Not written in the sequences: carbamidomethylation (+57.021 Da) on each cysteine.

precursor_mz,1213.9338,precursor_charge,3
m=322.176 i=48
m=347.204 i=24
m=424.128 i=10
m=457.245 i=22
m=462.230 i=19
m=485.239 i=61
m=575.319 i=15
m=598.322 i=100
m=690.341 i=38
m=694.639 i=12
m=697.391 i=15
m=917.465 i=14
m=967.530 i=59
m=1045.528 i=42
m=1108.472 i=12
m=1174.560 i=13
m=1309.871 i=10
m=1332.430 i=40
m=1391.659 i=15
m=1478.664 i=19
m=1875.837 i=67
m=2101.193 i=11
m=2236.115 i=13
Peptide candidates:
  (-17.03)-QLPYLVGNVVELLDLDPTAESSEEGANIDLDATR (good, 90%)
Precursor error: -1.2 ppm; Cleavages seen: 12 of 33; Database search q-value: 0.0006; Protein match: 26S proteasome regulatory subunit 6A (BJF96_g5145, A0A2J8E0X6); Protein positions: 108-141; Protein's organism: Verticillium dahliae; Neutral mass: 3638.780 Da
Interpreted peaks: b3 (322.176), y3 (347.204), a4 (457.245), y4 (462.230), b4 (485.239), y5 (575.319), b5 (598.322), y6 (690.341), b6 (697.391), y8 (917.465), b9 (967.530), y10 (1045.528), y11 (1174.560)

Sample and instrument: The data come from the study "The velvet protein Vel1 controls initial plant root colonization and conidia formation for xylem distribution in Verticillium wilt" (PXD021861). Organism(s): Verticillium dahliae JR2. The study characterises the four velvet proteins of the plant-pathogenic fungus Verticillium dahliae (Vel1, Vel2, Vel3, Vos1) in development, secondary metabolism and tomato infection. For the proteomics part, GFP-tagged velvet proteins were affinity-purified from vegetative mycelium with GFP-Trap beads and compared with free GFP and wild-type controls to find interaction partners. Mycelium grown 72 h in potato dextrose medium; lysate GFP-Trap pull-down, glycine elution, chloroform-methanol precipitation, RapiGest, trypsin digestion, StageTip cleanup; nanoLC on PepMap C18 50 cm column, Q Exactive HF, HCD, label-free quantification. Recorded for this sample: strain: JR2; material: mycelium; medium: potato dextrose medium; time: 72 h growth; extract: GFP-Trap affinity pull-down. Digestion enzyme: trypsin. Data were collected on Q Exactive HF. Multiply charged fragments may be listed at their singly charged m/z, since the data were charge-deconvoluted.